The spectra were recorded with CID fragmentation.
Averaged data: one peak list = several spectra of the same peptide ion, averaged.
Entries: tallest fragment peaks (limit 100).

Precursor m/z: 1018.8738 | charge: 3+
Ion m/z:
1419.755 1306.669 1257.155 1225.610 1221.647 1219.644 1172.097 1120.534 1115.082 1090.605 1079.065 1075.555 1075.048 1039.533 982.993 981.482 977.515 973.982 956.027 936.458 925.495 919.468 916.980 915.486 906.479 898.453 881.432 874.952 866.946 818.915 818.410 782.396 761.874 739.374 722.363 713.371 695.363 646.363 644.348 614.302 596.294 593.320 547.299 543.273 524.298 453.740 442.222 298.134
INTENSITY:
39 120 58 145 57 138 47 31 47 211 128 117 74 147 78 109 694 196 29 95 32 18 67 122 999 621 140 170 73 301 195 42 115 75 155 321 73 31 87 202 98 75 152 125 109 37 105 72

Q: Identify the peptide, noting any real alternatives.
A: GELAATAVNAPMVPAEILSELAPYVSLAEK, probability 99%

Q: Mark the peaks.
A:
298.134 int PAE
442.222 b5+
453.740 y8++
524.298 int PAEIL
543.273 b6+
547.299 y5+
596.294 b7-H2O+
614.302 b7+
646.363 y6+
695.363 b8-H2O+
713.371 b8+
866.946 y16++
881.432 b10-NH3+
898.453 b10+
906.479 y8+
915.486 y17++
956.027 y18-H2O++
977.515 y9+
1079.065 y20++
1090.605 y10+
1219.644 y11+
1225.610 b13+
1306.669 y12+
1419.755 y13+

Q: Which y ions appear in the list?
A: y5, y6, y8, y9, y10, y11, y12, y13, y16, y17 and y20.

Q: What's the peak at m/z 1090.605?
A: Ion: y10+. m/z: 1090.605. Corresponds to the last 10 residues (LAPYVSLAEK), charge 1+.

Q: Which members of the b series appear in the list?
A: b5, b6, b7, b8, b10 and b13.